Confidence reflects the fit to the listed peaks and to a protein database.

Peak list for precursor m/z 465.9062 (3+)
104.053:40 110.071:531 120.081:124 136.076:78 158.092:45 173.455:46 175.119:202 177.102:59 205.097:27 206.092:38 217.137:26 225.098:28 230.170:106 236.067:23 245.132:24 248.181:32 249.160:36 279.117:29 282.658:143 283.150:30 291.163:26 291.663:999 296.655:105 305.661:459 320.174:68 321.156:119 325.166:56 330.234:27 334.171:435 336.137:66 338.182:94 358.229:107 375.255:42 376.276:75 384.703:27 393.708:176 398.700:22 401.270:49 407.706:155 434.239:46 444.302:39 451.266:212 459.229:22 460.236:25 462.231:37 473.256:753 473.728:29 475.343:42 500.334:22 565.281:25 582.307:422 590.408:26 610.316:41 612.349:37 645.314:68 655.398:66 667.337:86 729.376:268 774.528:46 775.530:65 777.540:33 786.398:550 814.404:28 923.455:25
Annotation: 175.119 y1 | 338.182 y2 | 451.266 y3 | 582.307 y4 | 729.376 y5 | 786.398 y6 | 923.455 y7 | 462.231 y7^2 | 358.229 b1 | 473.256 b2 | 610.316 b3 | 305.661 b3^2 | 667.337 b4 | 334.171 b4^2 | 814.404 b5 | 407.706 b5^2 | 158.092 y1-17 | 320.174 y2-18 | 321.156 y2-17 | 434.239 y3-17 | 565.281 y4-17 | 296.655 b3-18^2 | 325.166 b4-18^2 | 398.700 b5-18^2 | 330.234 a1 | 460.236 precursor-17^3 | 177.102 int(GF-28) | 205.097 int(GF) | 217.137 int(ML-28) | 245.132 int(ML) | 279.117 int(FM) | 336.137 int(GFM) | 104.053 Imm-M | 110.071 Imm-H | 120.081 Imm-F | 136.076 Imm-Y | 230.170 intact tag
Match: (+229.16)-QDHGFMLYR
Estimated probability: 0.99
PTMs: a TMT 6/10/11-plex tag on the N-terminus
Chemical formula: C60[13C]4H95N16[15N]O16S
Calculated mass: 1394.6968 Da
Precursor mass error: -0.0 ppm
Explained intensity: 71%
Bonds covered: 8 of 8
Protein: Beta-galactosidase-1-like protein (GLB1L, Q6UWU2)
Species: Homo sapiens
Measured neutral mass: 1394.697 Da

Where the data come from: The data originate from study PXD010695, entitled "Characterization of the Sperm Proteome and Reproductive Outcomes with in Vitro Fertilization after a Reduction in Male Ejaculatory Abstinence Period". The sample is from Homo sapiens. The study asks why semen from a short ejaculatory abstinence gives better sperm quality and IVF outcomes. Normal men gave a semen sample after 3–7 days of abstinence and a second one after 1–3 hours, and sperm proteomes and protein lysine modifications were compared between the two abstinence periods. Sample details: material: sperm from semen; clinical group: normal. For digestion, trypsin was used. Precursors were fragmented using HCD; instrument: Orbitrap Fusion.